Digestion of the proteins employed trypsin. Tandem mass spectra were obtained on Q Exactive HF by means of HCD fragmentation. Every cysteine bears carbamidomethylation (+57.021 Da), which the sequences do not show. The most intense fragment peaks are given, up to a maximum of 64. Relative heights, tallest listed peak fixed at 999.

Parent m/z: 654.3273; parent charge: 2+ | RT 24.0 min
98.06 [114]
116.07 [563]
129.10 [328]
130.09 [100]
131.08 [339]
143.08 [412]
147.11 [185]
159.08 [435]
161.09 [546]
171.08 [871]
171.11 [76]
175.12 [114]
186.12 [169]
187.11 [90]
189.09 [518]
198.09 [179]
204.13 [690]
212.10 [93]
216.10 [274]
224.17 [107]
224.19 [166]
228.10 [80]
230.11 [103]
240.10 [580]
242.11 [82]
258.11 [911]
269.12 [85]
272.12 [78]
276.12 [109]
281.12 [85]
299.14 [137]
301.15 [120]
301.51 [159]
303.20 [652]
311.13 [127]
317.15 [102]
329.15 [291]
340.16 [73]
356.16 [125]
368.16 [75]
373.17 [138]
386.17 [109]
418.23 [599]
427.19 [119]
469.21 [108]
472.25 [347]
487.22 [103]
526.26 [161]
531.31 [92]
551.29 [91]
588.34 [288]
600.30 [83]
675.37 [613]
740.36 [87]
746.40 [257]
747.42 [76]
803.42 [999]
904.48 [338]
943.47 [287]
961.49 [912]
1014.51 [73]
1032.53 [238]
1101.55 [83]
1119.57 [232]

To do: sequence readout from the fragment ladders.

The precursor is at m/z 654.3273, its charge is 2+, and its neutral mass is 1306.640 Da.

y ladder as read from the C-terminus, with water plus a proton (19.018) as the base:
y1 147.11: +128.09 = K
y2 204.13: +57.02 = G
y3 303.20: +99.07 = V
y4 418.23: +115.03 = D
y5 531.31: +113.08 = L/I
y6 588.34: +57.03 = G
y7 675.37: +87.03 = S
y8 746.40: +71.03 = A
y9 803.42: +57.02 = G
y10 904.48: +101.06 = T
y11 961.49: +57.01 = G
y12 1032.53: +71.04 = A
y13 1119.57: +87.04 = S
The whole peptide (MH+) lies 188.08 above the last y ion, matching a gap that may be G + M, or S + T (this step gives no order)

b series, N-terminal residue first, counted from a proton (1.007):
b2 189.09: +188.08 = a gap that may be S + T (this step gives no order)
b3 276.12: +87.03 = S

So far the sequence reads [188.08 Da]SAGTGASGLDVGK, with masses in place of the unread parts. I and L are not distinguished.

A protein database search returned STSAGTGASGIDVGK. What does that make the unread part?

- ST: calculated 188.080, observed 188.08
Peptide mass: 1306.636 Da (calculated).

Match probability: 0.99
Peak annotations:
| m/z | ion |
|---|---|
| 803.42 | y9 |
| 961.49 | y11 |
| 258.11 | b3-18 |
| 171.08 | b2-18 |
| 204.13 | y2 |
| 303.20 | y3 |
| 675.37 | y7 |
| 418.23 | y4 |
| 161.09 | a2 |
| 189.09 | b2 |
| 159.08 | internal SA |
| 472.25 | y11-18^2 |
| 131.08 | internal SA-28 |
| 904.48 | y10 |
| 129.10 | y1-18 |
| 329.15 | b4-18 |
| 588.34 | y6 |
| 216.10 | internal SAG |
| 746.40 | y8 |
| 1032.53 | y12 |
| 1119.57 | y13 |
| 147.11 | y1 |
| 198.09 | internal SAG-18 |
| 186.12 | y2-18 |
| 373.17 | internal SGID |
| 386.17 | b5-18 |
| 276.12 | b3 |
| 230.11 | internal AGT |
| 487.22 | b6-18 |
| 317.15 | internal TSAG |
| 130.09 | y1-17 |
| 212.10 | internal AGT-18 |
| 531.31 | y5 |
| 551.29 | y13-18^2 |
| 187.11 | y2-17 |
| 1101.55 | y13-18 |
| 272.12 | internal DVG |
| 171.11 | internal GI |